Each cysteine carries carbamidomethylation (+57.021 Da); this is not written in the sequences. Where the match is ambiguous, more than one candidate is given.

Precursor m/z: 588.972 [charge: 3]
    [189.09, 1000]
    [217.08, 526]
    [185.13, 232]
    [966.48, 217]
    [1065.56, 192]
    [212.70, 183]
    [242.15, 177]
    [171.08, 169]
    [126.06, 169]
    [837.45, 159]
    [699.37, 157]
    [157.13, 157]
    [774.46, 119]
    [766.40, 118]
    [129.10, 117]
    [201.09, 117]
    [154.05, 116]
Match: SEEAVALVEAYAKEQK, 90%
Molecular formula: C77H125N19O28; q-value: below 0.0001; Order not shown by the fragments: S1-E2, E3-L7, Y11-K16
Fragment annotation:
- 189.09: a2
- 217.08: b2
- 185.13: AL internal
- 966.48: y8
- 1065.56: y9
- 242.15: AVA internal
- 837.45: y7
- 157.13: AL-CO internal
- 766.40: y6
- 129.10: y1-H2O
- 201.09: EA internal

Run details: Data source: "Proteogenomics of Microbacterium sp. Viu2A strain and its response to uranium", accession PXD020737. The material is from Microbacterium sp. Proteins separated briefly by SDS-PAGE, excised as polyacrylamide bands, trypsin-digested; peptides analysed by nanoLC-MS/MS on a Q Exactive HF with a 180-min gradient. Recorded for this sample: strain: Viu2A. Proteolysis: trypsin. The mass spectrometer was Q Exactive HF.